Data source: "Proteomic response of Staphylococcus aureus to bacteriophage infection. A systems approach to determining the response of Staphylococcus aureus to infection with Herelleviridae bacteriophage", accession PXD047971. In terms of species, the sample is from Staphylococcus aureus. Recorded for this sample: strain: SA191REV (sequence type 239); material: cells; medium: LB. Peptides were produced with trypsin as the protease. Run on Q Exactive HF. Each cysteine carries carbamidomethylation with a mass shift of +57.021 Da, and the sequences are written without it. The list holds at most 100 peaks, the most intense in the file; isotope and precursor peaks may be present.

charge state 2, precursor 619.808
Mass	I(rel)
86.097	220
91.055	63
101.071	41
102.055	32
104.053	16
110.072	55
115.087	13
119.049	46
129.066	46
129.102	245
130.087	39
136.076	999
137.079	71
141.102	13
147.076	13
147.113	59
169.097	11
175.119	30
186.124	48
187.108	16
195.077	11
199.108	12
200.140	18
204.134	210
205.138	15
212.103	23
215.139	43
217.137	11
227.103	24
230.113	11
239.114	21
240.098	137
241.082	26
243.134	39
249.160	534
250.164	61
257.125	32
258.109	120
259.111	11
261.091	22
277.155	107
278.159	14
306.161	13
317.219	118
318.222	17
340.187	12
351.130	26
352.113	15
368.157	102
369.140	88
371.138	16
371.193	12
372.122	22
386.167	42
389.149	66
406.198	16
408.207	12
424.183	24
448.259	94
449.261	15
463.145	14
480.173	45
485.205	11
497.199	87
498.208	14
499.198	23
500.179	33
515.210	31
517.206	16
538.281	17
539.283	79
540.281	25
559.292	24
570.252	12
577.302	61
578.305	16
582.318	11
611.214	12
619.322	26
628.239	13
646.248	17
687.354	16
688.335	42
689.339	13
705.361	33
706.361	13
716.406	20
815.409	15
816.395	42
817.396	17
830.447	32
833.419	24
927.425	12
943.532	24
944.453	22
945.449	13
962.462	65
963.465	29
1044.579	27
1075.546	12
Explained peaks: 147.11 (y1+ +K); 204.13 (y2+ +G); 317.22 (y3+ +L); 448.26 (y4+ +M); 577.30 (y5+ +E); 705.36 (y6+ +Q); 833.42 (y7+ +Q); 962.46 (y8+ +E); 1075.55 (y9+ +L); 538.28 (y9++); 277.16 (b2+ +YL); 406.20 (b3+ +E); 129.10 (y1-H2O+); 130.09 (y1-NH3+); 186.12 (y2-H2O+); 187.11 (y2-NH3+); 559.29 (y5-H2O+); 687.35 (y6-H2O+); 688.34 (y6-NH3+); 815.41 (y7-H2O+); 816.40 (y7-NH3+); 408.21 (y7-H2O++); 944.45 (y8-H2O+); 249.16 (a2+); 215.14 (LE-CO internal); 230.11 (EQ-CO internal); 240.10 (EQ-H2O internal); 243.13 (LE internal); 257.13 (QQ internal); 258.11 (EQ internal); 261.09 (EM internal); 368.16 (EQQ-H2O internal); 371.14 (QEM-H2O internal); 371.19 (LEQ internal); 386.17 (EQQ internal); 389.15 (QEM internal); 515.21 (EQQE internal); 517.21 (QQEM internal); 86.10 (immonium L/I); 101.07 (immonium Q); 102.06 (immonium E); 104.05 (immonium M); 136.08 (immonium Y); 137.08 (immonium Y M+1); 205.14 (y2+ M+1); 250.16 (a2+ M+1); 259.11 (EQ internal M+1); 278.16 (b2+ M+1); 318.22 (y3+ M+1); 449.26 (y4+ M+1); 578.31 (y5+ M+1); 689.34 (y6-NH3+ M+1); 706.36 (y6+ M+1); 817.40 (y7-NH3+ M+1); 945.45 (y8-H2O+ M+1); 963.47 (y8+ M+1)
Call: YLEQQEMLGK
Assignment confidence: 0.99
Modified residues: none; Intensity explained: 78%; Cleavages seen: 9 of 9; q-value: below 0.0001; Stretches of unproven order: none